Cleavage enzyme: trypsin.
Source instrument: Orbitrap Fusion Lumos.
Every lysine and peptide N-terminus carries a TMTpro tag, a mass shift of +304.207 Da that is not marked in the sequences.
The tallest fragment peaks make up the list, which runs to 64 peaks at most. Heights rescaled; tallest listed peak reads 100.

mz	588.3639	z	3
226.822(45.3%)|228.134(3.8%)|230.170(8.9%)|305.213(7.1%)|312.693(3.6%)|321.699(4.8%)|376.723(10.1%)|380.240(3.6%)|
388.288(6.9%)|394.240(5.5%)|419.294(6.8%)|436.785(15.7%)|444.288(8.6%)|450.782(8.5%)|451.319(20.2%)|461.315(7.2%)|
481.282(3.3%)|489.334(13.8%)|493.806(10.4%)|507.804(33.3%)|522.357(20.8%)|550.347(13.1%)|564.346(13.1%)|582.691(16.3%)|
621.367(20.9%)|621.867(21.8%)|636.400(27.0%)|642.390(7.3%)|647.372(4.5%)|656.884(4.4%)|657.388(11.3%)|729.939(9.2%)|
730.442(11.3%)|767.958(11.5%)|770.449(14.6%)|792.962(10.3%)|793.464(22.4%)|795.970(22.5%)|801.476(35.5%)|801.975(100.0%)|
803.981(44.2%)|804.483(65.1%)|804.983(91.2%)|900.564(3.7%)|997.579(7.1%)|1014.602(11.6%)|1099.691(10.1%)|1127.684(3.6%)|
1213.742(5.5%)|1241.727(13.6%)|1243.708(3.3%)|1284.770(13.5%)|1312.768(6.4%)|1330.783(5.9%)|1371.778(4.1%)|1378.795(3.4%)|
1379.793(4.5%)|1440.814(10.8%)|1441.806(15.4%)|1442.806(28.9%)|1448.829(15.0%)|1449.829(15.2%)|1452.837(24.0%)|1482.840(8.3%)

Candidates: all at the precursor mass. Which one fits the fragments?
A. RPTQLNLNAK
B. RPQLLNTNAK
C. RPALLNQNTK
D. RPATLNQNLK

Choice A (RPTQLNLNAK). Matched b and y ions per candidate: 15 for A, 10 for B, 4 for C and 5 for D.

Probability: 0.99
Peaks accounted for: 451.32 is y1 | 522.36 is y2 | 636.40 is y3 | 461.32 is b1 | 394.24 is b4(2+) | 900.56 is b5 | 450.78 is b5(2+) | 1014.60 is b6 | 507.80 is b6(2+) | 1127.68 is b7 | 564.35 is b7(2+) | 1241.73 is b8 | 621.37 is b8(2+) | 1312.77 is b9 | 656.88 is b9(2+) | 1284.77 is y9-H2O | 642.39 is b3-NH3 | 321.70 is b3-NH3(2+) | 770.45 is b4-NH3 | 997.58 is b6-NH3 | 1099.69 is a7 | 582.69 is precursor-NH3(3+) | 305.21 is cleaved tag | 621.87 is b8(2+) isotope